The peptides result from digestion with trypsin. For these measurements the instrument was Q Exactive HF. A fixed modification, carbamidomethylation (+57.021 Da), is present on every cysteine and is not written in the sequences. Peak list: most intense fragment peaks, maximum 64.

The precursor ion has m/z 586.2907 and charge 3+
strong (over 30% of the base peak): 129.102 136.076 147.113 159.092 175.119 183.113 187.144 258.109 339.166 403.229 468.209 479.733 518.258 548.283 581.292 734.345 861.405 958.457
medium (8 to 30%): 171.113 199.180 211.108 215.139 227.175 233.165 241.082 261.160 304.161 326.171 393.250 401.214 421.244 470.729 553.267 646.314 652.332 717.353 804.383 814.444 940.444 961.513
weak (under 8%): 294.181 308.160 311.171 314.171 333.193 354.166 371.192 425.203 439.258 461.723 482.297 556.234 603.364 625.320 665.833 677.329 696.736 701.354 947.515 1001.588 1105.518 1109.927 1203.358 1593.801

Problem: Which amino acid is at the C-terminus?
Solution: It is arginine (R).

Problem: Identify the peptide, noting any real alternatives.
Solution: (pyro)-QVQELAFPGSAQDVER 0.99

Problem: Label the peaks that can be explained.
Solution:
y1	175.12
a2	183.11
b2	211.11
int. QE	258.11
y2	304.16
a3	311.17
int. ELA	314.17
b3	339.17
int. QEL	371.19
y3	403.23
b4	468.21
y9-18(2+)	470.73
y9(2+)	479.73
y4	518.26
y10(2+)	553.27
int. PGSAQD	556.23
b5	581.29
y5	646.31
b6	652.33
y6	717.35
y7	804.38
y8	861.41
y9-18	940.44
y9	958.46
y10	1105.52

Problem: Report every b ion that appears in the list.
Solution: b2, b3, b4, b5 and b6.